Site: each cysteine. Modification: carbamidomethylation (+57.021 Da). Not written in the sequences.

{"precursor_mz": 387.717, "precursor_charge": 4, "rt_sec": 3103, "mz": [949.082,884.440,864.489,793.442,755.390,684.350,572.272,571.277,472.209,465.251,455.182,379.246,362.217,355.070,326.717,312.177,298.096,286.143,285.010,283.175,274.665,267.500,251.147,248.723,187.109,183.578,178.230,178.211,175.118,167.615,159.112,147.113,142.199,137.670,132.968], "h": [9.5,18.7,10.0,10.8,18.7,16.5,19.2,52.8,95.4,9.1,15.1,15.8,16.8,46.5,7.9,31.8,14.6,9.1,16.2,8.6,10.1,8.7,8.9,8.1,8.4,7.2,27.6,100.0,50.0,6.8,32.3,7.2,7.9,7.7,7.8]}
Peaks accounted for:
mz,ion
175.118,y1
312.177,y2
472.209,y3
571.277,y4
286.143,y4 2+
684.350,y5
755.390,y6
884.440,y7
379.246,b3
283.175,b5 2+
793.442,b7
864.489,b8
455.182,y3-NH3
362.217,b3-NH3
274.665,b5-NH3 2+
159.112,internal VS-CO
187.109,internal VS
298.096,internal CH
Peptide: KLHVSVEALVCHR
How sure: confident, 99%
Lower-ranked matches: -
Modified residues: only the fixed ones
Theoretical neutral mass: 1546.8402 Da
Explained intensity: 59%
Cleavages seen: 9 of 12
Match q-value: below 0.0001
Protein's organism: Homo sapiens
Precursor neutral mass: 1546.839 Da
Order not shown by the fragments: K1-H3, V4-S5

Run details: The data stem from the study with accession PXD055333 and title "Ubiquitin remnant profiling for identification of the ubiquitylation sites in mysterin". Origin (species): Homo sapiens. Experimental condition: strain: HEK293T; material: cells; genotype: mysterin ATPase mutant (K2426A/K2775A) overexpression; extract: K-ε-GG ubiquitin remnant peptide enrichment. Digested with trypsin. Spectra from Orbitrap Fusion Lumos, fragmentation method HCD.